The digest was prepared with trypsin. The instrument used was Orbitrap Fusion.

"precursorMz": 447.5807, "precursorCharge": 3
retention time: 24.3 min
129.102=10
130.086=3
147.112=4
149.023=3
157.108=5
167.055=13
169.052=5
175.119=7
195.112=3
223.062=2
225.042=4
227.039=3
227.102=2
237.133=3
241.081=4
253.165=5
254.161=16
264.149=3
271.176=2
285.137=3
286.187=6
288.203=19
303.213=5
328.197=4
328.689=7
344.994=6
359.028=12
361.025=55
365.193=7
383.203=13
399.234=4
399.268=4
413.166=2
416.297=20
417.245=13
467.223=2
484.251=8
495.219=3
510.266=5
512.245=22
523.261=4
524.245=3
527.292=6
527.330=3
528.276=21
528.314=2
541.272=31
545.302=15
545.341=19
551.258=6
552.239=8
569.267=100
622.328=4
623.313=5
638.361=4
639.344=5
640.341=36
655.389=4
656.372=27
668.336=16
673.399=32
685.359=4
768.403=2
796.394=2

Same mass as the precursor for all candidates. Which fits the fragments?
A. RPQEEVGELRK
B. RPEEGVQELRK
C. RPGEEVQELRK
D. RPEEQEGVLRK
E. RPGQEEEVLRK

The answer is RPEEGVQELRK, option B.

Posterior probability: 0.99
Identified fragments: y1 (147.112) | y2 (303.213) | y3 (416.297) | y4 (545.341) | y5 (673.399) | b2 (254.161) | b3 (383.203) | b4 (512.245) | b5 (569.267) | b5(2+) (285.137) | b6 (668.336) | b7 (796.394) | y1-H2O (129.102) | y1-NH3 (130.086) | y2-NH3 (286.187) | y3-NH3 (399.268) | y4-H2O (527.330) | y4-NH3 (528.314) | y5-H2O (655.389) | y5-NH3 (656.372) | y5-H2O(2+) (328.197) | y5-NH3(2+) (328.689) | b2-NH3 (237.133) | b3-H2O (365.193) | b4-NH3 (495.219) | b5-H2O (551.258) | b5-NH3 (552.239) | a4 (484.251) | a5 (541.272) | a6 (640.341) | a7 (768.403) | int PE (227.102) | int ELR (399.234) | int PEEG (413.166) | int QELR (527.292)